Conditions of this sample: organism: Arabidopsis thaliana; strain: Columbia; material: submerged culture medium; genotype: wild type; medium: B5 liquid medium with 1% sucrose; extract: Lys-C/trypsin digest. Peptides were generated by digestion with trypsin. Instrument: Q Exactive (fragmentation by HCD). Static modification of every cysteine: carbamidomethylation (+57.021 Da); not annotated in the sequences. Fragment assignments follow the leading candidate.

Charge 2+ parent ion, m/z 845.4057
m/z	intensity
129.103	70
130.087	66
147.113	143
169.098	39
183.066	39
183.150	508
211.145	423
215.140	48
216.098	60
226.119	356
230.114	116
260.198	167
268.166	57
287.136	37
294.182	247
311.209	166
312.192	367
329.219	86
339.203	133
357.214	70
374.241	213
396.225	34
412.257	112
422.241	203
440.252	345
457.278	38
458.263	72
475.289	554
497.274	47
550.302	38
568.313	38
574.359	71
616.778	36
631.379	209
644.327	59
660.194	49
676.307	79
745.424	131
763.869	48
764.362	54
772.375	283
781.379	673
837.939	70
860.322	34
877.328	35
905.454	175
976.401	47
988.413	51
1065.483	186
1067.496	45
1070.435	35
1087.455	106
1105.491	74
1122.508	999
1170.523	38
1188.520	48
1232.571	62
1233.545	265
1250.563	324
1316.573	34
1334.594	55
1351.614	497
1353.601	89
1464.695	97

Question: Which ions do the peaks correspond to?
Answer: y1 at 147.113; y2 at 260.198; y3 at 374.241; y4 at 475.289; y5 at 574.359; y6 at 631.379; y7 at 745.424; y8 at 905.454; y9 at 1065.483; y10 at 1122.508; y11 at 1250.563; y12 at 1351.614; y12 2+ at 676.307; y13 at 1464.695; y14 2+ at 781.379; b3 at 226.119; b4 at 339.203; b5 at 440.252; b6 at 568.313; b13 at 1316.573; y1-H2O at 129.103; y1-NH3 at 130.087; y3-NH3 at 357.214; y4-H2O at 457.278; y4-NH3 at 458.263; y11-NH3 at 1233.545; y11-H2O 2+ at 616.778; y12-NH3 at 1334.594; y14-H2O 2+ at 772.375; b5-H2O at 422.241; b6-H2O at 550.302; a4 at 311.209; a5 at 412.257; int(AP) at 169.098; int(PL-CO) at 183.150; int(PL) at 211.145; int(LT) at 215.140; int(TN) at 216.098; int(TQ) at 230.114; int(TQG) at 287.136; int(PLT-H2O) at 294.182; int(PLT) at 312.192; int(PLTQG) at 497.274

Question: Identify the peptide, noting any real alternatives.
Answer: GAPLTQGCCNGVTNLK
Match confidence: 0.99
Could also be: none

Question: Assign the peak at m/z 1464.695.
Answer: m/z 1464.695 is due to y13, that is, the last 13 residues (LTQGCCNGVTNLK), charge 1+.

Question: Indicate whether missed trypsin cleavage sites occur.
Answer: Zero missed sites.

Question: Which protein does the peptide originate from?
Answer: Non-specific lipid-transfer protein 2 (LTP2, Q9S7I3, Arabidopsis thaliana), residues 46 to 61 (shared; other genes: 1).